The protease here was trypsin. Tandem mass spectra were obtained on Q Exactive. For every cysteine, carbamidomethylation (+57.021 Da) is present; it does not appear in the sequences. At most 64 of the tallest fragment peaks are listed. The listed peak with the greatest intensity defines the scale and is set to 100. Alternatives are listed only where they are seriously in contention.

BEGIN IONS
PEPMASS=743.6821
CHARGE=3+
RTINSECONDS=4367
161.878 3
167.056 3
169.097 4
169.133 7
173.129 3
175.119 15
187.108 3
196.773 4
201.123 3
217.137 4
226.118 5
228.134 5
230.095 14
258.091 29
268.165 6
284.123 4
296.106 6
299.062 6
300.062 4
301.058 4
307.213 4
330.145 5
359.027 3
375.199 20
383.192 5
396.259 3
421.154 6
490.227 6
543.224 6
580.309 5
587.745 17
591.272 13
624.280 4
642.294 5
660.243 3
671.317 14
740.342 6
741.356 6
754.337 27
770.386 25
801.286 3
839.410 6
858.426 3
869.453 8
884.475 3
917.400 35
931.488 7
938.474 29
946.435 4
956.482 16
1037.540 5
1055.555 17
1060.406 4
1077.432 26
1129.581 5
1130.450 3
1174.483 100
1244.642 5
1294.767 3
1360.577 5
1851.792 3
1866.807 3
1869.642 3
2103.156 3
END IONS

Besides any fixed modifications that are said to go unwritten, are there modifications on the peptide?
No modification to report.

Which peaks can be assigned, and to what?
175.12 y1
375.20 y3
490.23 y4
591.27 y5
754.34 y6
917.40 y7
1077.43 y8
1174.48 y9
587.75 y9++
1360.58 y11
396.26 b4
671.32 b6
770.39 b7
869.45 b8
956.48 b9
1055.56 b10
1060.41 y8-NH3
307.21 b3-H2O
938.47 b9-H2O
1037.54 b10-H2O
169.10 VS-H2O internal
187.11 VS internal
230.10 PC-CO internal
258.09 PC internal
268.17 PVA internal
383.19 PVAD internal
421.15 PCY internal
543.22 PVADC internal
642.29 PVADCV internal

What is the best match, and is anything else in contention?
KPVADCVVSVPCYYTDAER
Certainty: 0.99

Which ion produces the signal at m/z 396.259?
The annotation at m/z 396.259 is b4, which stands for the first 4 residues (KPVA), charge 1+.

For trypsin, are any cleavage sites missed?
Zero missed sites.

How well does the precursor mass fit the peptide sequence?
m/z calculated: 743.6820. Resulting error: +0.1 ppm.